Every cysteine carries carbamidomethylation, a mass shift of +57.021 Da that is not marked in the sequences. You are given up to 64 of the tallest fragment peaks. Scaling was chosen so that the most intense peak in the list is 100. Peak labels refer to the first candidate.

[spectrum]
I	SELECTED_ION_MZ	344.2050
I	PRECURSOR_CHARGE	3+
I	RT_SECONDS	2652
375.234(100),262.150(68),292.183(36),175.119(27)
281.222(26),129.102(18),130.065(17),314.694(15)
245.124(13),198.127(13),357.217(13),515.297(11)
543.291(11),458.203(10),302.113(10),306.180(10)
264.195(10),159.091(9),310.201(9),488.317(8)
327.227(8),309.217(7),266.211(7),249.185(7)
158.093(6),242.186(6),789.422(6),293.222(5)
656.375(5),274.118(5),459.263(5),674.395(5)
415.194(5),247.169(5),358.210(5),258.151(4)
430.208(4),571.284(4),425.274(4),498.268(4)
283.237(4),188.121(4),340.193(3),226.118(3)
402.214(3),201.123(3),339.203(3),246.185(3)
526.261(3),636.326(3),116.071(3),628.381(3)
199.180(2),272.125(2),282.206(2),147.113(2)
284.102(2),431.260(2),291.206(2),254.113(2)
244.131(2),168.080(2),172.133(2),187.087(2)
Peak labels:
375.234	y3
262.150	y2
175.119	y1
245.124	y2-NH3
515.297	a4
543.291	b4
302.113	int. DW
159.091	imm(W)
488.317	y4
158.093	y1-NH3
242.186	b2
789.422	y6
656.375	b5
274.118	int. DW-CO
459.263	y7 2+
674.395	y5
415.194	int. DWL
358.210	y3-NH3
430.208	int. KDW
188.121	y3 2+
201.123	int. IS
339.203	b3-H2O
526.261	b4-NH3
628.381	a5
244.131	int. KD
Top hit: LKDWLISR
Assignment confidence: 0.99
Alternatives: nothing close
Modifications: none; Chemical formula: C48H79N13O12; Monoisotopic mass: 1029.5971 Da; Share of listed intensity explained: 54%; Taxon: Homo sapiens; Neutral mass: 1029.593 Da

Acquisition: Source organism: Homo sapiens. Digestion was done with trypsin. Fragmentation technique: HCD.